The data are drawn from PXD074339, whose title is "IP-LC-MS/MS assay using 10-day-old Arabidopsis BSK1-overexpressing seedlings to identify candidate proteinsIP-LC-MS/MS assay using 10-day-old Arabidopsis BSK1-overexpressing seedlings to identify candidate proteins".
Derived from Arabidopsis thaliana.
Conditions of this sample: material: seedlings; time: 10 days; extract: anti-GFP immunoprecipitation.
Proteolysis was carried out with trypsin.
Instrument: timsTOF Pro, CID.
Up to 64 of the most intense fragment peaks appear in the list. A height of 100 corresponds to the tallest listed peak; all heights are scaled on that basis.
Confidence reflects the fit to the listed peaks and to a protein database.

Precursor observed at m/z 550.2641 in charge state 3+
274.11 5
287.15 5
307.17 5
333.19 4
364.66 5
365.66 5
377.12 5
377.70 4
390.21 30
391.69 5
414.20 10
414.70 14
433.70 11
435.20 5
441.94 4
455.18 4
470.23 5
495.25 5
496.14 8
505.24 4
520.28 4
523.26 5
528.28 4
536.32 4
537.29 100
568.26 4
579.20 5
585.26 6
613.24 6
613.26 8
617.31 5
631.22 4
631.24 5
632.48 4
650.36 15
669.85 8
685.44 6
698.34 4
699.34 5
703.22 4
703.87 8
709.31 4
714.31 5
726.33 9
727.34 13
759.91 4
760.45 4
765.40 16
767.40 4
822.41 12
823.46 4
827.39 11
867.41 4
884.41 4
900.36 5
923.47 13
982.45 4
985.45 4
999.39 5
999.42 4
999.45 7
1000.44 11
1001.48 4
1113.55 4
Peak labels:
ion	m/z
y3	333.19
y4	390.21
y5	537.29
y6	650.36
y7	765.40
y8	822.41
y9	923.47
b5	613.24
b6	726.33
b7	827.39
b7++	414.20
b8	884.41
b9	999.42
b4-H2O	435.20
b8-H2O++	433.70
a6	698.34
int TGD	274.11
int SEC[+57.0215]	377.12
Ranking: {"VHSEC[+57.0215]LTGDIFGSAR": "99%"}
Mods: carbamidomethylation on C5
Calculated mass: 1647.7675 Da
Precursor mass error: +1.8 ppm
Intensity explained: 51%
Bonds covered: 8 of 14
Measured neutral mass: 1647.770 Da
Order taken from the database: V1-C5, S13-R15